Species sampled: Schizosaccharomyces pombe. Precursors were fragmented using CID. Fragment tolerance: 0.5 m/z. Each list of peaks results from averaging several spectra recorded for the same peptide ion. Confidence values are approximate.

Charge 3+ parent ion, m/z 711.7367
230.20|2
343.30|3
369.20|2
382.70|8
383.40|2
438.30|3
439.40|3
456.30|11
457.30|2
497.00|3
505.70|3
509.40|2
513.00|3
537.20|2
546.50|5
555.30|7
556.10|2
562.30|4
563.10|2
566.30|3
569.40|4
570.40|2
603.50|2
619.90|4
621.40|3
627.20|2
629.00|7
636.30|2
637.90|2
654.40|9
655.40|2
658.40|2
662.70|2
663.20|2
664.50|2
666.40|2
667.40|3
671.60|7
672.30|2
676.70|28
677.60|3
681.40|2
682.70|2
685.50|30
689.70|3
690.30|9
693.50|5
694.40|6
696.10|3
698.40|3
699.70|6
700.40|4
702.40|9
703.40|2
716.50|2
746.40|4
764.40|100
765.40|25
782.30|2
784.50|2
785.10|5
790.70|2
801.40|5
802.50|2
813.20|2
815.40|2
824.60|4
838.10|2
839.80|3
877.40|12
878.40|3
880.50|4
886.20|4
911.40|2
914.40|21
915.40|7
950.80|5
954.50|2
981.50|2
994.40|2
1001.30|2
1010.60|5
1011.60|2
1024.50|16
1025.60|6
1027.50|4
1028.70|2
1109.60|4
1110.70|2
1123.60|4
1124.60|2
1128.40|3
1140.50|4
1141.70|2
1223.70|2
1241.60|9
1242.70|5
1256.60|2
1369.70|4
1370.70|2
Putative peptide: LLTKPGVDSVVFIPTGFQSK
Probability correct: 0.99
Molecular formula: C100H161N23O28; Backbone bonds with an ion: 8 of 19; Protein match: Ribose-5-phosphate isomerase (rki1, Q9UTL3); Location: 51-70; Protein's organism: Schizosaccharomyces pombe; Order taken from the database: L1-K4, P5-D8, S9-V10, G16-K20
What each peak is: 566.30 [y5] | 667.40 [y6] | 764.40 [y7] | 877.40 [y8] | 1024.50 [y9] | 1123.60 [y10] | 562.30 [y10(2+)] | 456.30 [b4] | 824.60 [b8] | 1109.60 [b11] | 555.30 [b11(2+)] | 629.00 [b12(2+)] | 1369.70 [b13] | 685.50 [b13(2+)] | 784.50 [b15(2+)] | 746.40 [y7-18] | 438.30 [b4-18] | 676.70 [b13-18(2+) or b13-17(2+)] | 457.30 [b4 iso1] | 765.40 [y7 iso1] | 878.40 [y8 iso1] | 1025.60 [y9 iso1] | 1110.70 [b11 iso1] | 1124.60 [y10 iso1] | 1370.70 [b13 iso1]